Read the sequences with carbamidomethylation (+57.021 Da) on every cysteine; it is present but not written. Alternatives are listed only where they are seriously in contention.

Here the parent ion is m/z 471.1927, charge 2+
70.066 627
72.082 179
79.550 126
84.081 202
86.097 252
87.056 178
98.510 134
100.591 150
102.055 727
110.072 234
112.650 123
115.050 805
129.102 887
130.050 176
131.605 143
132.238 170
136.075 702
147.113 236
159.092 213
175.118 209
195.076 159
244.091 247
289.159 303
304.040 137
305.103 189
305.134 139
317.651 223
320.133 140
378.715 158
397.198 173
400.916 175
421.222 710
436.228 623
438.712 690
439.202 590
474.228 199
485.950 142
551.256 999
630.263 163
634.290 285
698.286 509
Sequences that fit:
1) GGEM(+15.99)DFNR	confident
Formula: C37H56N12O15S
Monoisotopic mass: 940.3709 Da
Intensity explained: 36%
Cleavages seen: 6 of 7
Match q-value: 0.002
Protein match: Ferritin (PSYICH_LOCUS2826, A0A9P0CJ53)
Interpreted peaks:
87.06	a(2)
102.06	imm E
115.05	b(2)
175.12	y(1)
244.09	b(3)
289.16	y(2)
436.23	y(3)
551.26	y(4)
634.29	y(5)-CH4SO
698.29	y(5)

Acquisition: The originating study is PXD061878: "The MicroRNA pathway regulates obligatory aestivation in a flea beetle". Organism: Psylliodes chrysocephalus. Sample conditions: material: whole body, adult females (pool of 4). Protein digestion was performed with trypsin. Data were collected with HCD fragmentation on Q Exactive.